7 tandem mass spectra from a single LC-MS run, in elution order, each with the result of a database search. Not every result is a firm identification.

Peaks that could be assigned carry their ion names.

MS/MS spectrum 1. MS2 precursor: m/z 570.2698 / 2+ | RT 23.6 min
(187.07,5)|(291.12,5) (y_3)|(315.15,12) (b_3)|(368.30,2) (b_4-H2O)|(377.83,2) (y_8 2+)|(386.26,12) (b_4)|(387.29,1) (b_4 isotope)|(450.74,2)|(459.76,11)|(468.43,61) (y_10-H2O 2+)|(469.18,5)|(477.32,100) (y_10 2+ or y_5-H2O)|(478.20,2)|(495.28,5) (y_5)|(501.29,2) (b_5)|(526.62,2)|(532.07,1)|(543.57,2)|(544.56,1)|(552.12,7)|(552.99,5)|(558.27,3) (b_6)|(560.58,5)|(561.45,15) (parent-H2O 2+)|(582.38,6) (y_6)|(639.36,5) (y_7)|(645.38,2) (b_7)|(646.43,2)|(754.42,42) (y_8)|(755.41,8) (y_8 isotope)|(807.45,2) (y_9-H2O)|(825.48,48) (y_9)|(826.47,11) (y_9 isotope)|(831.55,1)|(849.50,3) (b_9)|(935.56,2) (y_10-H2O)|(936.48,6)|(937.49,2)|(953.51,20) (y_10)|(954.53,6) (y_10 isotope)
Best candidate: SVQAN(+0.98)GSGFSGK
Est. probability: 99%
Bond coverage: 7 of 11

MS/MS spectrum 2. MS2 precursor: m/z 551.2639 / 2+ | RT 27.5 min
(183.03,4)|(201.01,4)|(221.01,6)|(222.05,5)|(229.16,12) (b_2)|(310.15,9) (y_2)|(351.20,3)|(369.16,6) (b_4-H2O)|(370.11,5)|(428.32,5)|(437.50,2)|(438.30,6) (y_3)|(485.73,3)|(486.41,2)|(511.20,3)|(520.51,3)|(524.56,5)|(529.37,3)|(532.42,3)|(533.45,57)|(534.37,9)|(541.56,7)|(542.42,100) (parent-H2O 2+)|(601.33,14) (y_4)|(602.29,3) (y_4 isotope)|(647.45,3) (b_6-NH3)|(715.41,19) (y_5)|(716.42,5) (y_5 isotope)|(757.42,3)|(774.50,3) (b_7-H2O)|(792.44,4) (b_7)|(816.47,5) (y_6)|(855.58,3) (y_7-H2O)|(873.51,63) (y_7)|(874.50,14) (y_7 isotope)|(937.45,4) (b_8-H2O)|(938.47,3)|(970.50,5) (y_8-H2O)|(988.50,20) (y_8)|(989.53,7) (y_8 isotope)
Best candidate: IN(+0.98)GTNYQYK
Est. probability: 99%
Bond coverage: 7 of 8

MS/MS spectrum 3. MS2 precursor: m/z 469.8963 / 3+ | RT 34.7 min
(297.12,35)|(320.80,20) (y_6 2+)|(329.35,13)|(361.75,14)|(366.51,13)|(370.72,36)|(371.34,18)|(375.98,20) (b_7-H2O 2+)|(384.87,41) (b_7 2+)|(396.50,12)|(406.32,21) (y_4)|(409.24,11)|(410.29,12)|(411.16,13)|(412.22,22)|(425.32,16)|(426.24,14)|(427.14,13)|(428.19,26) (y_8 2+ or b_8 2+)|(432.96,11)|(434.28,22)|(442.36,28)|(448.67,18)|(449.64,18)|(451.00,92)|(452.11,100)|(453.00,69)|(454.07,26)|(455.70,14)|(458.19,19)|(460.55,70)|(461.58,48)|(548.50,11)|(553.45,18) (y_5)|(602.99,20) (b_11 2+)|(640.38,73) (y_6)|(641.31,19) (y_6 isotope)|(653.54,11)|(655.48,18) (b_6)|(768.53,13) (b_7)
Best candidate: TTHVDTISFSN(+0.98)GK
Est. probability: 95%
Bond coverage: 5 of 12

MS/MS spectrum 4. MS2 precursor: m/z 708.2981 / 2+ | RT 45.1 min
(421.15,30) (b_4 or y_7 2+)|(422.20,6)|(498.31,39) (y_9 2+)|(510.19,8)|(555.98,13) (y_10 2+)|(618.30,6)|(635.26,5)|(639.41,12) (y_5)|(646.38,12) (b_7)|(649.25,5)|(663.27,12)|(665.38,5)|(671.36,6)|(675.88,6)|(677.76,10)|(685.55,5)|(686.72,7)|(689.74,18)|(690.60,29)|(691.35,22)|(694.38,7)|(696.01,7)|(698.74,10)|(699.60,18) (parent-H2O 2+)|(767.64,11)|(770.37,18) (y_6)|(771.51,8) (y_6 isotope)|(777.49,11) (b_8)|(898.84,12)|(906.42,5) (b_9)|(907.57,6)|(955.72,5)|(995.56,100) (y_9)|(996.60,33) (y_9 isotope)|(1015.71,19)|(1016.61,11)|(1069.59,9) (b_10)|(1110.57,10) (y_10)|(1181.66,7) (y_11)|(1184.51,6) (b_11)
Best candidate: FSADPGAMEYN(+0.98)GR
Est. probability: 98%
Bond coverage: 8 of 12

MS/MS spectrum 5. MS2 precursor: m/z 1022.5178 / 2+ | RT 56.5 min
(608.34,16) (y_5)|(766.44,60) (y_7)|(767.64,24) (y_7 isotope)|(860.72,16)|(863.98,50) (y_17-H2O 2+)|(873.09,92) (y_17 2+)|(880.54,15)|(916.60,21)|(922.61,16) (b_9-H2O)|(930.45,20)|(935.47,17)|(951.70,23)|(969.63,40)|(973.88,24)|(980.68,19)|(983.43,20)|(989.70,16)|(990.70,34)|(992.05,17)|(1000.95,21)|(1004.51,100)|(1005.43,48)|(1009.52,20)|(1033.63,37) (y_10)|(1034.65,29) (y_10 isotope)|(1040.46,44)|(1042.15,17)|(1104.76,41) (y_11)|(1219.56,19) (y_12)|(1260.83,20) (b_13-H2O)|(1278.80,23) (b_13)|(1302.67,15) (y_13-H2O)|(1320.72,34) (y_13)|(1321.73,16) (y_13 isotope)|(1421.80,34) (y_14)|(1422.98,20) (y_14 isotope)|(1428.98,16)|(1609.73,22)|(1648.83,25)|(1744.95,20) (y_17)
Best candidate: Q(+0.98)AVPLLTTDAPAVGTGM(+15.99)EQK
Est. probability: 95%
Bond coverage: 8 of 19

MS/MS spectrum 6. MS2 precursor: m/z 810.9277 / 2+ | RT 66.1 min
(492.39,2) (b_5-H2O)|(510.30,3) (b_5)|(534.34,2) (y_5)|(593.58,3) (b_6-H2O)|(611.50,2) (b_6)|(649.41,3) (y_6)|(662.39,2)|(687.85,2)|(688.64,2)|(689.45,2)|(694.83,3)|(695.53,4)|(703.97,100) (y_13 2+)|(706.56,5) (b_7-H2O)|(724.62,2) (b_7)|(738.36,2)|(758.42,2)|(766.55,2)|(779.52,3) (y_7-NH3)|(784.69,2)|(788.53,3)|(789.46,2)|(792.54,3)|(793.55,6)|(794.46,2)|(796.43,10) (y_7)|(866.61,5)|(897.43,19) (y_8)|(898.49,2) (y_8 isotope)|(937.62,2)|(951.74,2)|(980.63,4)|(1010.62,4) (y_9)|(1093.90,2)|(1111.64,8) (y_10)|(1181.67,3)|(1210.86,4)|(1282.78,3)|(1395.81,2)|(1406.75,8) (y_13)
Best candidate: TIPVVTITFDN(+0.98)NSAK
Est. probability: 50%
Next best: TIPVVTITFDNN(+0.98)SAK 45%
The fragments leave the site open.

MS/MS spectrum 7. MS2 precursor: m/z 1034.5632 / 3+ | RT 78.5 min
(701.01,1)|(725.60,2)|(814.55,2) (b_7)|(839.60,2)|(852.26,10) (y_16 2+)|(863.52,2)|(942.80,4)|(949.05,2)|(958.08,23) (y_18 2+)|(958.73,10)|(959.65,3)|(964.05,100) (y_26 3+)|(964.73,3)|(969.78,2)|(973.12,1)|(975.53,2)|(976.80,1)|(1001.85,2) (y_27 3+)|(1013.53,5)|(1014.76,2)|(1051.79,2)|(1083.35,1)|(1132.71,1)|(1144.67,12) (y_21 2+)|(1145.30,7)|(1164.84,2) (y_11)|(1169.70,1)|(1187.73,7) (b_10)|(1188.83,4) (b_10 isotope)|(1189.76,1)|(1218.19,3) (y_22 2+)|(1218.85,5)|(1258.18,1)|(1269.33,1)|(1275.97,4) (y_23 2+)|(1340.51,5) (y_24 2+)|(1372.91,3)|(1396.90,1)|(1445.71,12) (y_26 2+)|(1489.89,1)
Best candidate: VLPIEDM(+15.99)PYLPN(+0.98)GRPLDIVLNPLGVPSR
Est. probability: 95%
Bond coverage: 9 of 27

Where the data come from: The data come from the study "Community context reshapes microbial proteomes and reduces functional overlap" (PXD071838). Pellets sonicated, supernatant proteins enriched with StrataClean beads; SDS-PAGE lanes cut and in-gel digested (pairwise pellets: S-Trap plus basic pH RP fractionation). C18 nanoLC 100 min gradient, CID on LTQ Orbitrap, Orbitrap Velos Pro or Orbitrap Elite. Proteins were proteolysed with trypsin. Tandem mass spectra were obtained by CID. Fragments were measured at unit resolution, so match them within 0.5 m/z.